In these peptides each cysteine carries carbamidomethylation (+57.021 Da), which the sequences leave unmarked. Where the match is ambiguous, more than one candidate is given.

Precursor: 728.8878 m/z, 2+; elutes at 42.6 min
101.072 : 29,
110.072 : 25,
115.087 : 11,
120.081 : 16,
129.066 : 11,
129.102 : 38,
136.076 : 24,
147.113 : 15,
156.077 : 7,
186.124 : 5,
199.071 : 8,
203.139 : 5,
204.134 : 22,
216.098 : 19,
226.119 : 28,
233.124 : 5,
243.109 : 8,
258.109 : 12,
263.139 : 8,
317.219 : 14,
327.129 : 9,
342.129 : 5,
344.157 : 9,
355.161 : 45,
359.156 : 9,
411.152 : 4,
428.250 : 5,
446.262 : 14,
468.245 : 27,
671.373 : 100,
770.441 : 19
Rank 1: TNQETLVPQEIGK
How sure: 99%
Mods: none
Theoretical neutral mass: 1455.7569 Da
Precursor mass error: +2.8 ppm
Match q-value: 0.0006
Source protein: Niban apoptosis regulator 1 (NIBAN1, A0A9L0THA7)
Position in protein: 735-747
Organism: Equus caballus
Cleavage: one end was not made by the enzyme
Order not fixed by the main ion series: T1-N2, E4-L6, P8-Q9
Interpreted peaks:
101.072 : 29 imm(Q),
110.072 : 25 none,
115.087 : 11 none,
120.081 : 16 none,
129.066 : 11 none,
129.102 : 38 y1-H2O,
136.076 : 24 none,
147.113 : 15 y1,
156.077 : 7 none,
186.124 : 5 y2-H2O,
199.071 : 8 b2-NH3,
203.139 : 5 none,
204.134 : 22 y2,
216.098 : 19 b2,
226.119 : 28 int PQ,
233.124 : 5 none,
243.109 : 8 int NQ,
258.109 : 12 int QE,
263.139 : 8 none,
317.219 : 14 y3,
327.129 : 9 b3-NH3,
342.129 : 5 none,
344.157 : 9 b3,
355.161 : 45 int PQE,
359.156 : 9 int QET,
411.152 : 4 none,
428.250 : 5 y4-H2O,
446.262 : 14 y4,
468.245 : 27 int PQEI,
671.373 : 100 y6,
770.441 : 19 y7

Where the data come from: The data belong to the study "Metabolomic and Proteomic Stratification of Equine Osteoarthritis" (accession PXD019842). Material from Equus caballus was analysed. Recorded for this sample: material: synovial fluid; extract: ProteoMiner depleted. Protein digestion was performed with trypsin. The instrument was Q Exactive.